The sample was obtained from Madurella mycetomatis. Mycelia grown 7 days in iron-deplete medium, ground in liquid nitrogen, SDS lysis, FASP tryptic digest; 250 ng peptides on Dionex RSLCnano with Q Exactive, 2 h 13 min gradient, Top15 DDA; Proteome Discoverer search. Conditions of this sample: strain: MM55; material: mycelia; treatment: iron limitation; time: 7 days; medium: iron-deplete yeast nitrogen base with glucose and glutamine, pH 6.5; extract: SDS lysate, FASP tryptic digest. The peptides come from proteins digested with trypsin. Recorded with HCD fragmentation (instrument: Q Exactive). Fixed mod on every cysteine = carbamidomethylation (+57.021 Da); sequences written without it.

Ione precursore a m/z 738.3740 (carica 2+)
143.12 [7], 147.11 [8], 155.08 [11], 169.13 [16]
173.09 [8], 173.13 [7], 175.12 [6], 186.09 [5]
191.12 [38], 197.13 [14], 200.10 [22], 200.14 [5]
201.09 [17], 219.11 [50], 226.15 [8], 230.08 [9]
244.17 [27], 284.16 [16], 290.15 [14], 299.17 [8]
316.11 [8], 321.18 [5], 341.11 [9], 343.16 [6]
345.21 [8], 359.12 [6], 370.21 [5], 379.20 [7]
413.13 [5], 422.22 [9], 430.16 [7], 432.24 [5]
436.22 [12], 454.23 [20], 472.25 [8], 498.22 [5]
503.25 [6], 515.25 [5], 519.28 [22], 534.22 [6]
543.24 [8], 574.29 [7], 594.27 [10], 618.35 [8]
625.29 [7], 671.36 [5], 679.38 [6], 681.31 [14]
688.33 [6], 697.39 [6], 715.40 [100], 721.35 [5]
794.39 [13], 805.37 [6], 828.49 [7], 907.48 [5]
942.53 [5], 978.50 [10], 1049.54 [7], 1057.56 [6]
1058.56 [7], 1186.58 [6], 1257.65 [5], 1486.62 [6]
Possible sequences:
1. FAAEN[Deamidated]NIPVSSTPK 0.98
Modifications: deamidation on N5 | Molecular formula: C65H102N16O23 | Monoisotopic mass: 1474.7304 Da | Error: +2.1 ppm | Explained intensity: 62% | Bond coverage: 12 of 13 | Residues the ladder does not order: F1-A2
Peak identities: 715.40 = y7, 219.11 = b2, 191.12 = a2, 244.17 = y2, 519.28 = y5, 201.09 = int. AE, 284.16 = int. PVS, 169.13 = int. PV-CO, 290.15 = b3, 197.13 = int. PV, 341.11 = int. EN[Deamidated]N-H2O, 230.08 = int. N[Deamidated]N, 345.21 = y3, 147.11 = y1, 618.35 = y6, 173.09 = int. AE-CO, 226.15 = y2-H2O, 316.11 = int. AEN[Deamidated], 430.16 = int. AEN[Deamidated]N, 828.49 = y8, 1058.56 = y10 isotope, 534.22 = b5, 1057.56 = y10, 697.39 = y7-H2O, 343.16 = int. N[Deamidated]NI, 1186.58 = y11, 359.12 = int. EN[Deamidated]N, 432.24 = y4, 1257.65 = y12, 942.53 = y9